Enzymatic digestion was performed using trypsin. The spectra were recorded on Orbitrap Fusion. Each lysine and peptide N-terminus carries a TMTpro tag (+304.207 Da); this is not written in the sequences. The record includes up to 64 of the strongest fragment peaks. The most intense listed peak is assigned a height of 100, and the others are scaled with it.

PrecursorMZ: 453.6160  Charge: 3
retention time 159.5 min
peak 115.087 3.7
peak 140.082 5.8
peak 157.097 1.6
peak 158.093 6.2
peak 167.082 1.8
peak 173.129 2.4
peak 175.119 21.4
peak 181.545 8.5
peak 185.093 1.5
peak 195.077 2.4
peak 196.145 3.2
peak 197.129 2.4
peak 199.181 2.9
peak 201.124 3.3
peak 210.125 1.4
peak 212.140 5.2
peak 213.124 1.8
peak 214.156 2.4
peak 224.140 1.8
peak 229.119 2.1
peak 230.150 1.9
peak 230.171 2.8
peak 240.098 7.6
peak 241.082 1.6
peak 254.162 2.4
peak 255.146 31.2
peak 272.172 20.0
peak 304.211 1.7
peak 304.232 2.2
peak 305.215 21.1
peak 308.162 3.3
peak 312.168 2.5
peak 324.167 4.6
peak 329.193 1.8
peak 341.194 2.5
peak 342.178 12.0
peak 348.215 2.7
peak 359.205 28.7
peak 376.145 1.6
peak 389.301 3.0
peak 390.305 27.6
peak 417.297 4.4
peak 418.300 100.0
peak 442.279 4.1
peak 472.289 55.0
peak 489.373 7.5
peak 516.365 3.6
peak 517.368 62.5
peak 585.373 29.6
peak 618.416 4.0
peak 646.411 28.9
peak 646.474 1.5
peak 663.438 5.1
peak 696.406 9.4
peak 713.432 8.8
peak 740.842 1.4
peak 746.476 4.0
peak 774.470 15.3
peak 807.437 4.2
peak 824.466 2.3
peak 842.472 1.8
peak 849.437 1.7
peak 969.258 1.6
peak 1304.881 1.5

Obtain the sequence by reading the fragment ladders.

Precursor: m/z 453.6160; charge: 3+; neutral mass: 1357.826 Da.

Series: y; read from: C-terminus; start: water plus a proton (19.018):
y1 175.119: +156.101 = R
y2 272.172: +97.053 = P
y3 359.205: +87.033 = S
y4 472.289: +113.084 = L/I
y5 585.373: +113.084 = L/I
y6 713.432: +128.059 = Q
y7 842.472: +129.040 = E
Subtracting the last y ion from MH+: 516.36 = possibly L/I + V, after taking off the terminal +304.21 (order not shown)

Reading from the N-terminal end, the b series starts at a proton (1.007):
b1 418.300: +417.293 = L/I with the terminal +304.21
b2 517.368: +99.068 = V
b3 646.411: +129.043 = E
b4 774.470: +128.059 = Q

The peptide comes out as LVEQLLSPR, calculated mass 1357.825 Da. The mass differences alone cannot distinguish L from I.

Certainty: 99%
Ion assignments:
m/z 175.119: y1
m/z 272.172: y2
m/z 359.205: y3
m/z 472.289: y4
m/z 585.373: y5
m/z 713.432: y6
m/z 842.472: y7
m/z 418.300: b1
m/z 517.368: b2
m/z 646.411: b3
m/z 774.470: b4
m/z 158.093: y1-NH3
m/z 254.162: y2-H2O
m/z 255.146: y2-NH3
m/z 341.194: y3-H2O
m/z 342.178: y3-NH3
m/z 696.406: y6-NH3
m/z 348.215: y6-H2O^2
m/z 824.466: y7-H2O
m/z 390.305: a1
m/z 489.373: a2
m/z 618.416: a3
m/z 746.476: a4
m/z 157.097: int. SP-CO
m/z 167.082: int. SP-H2O
m/z 173.129: int. LS-CO
m/z 185.093: int. SP
m/z 201.124: int. LS
m/z 229.119: int. VE
m/z 305.215: cleaved tag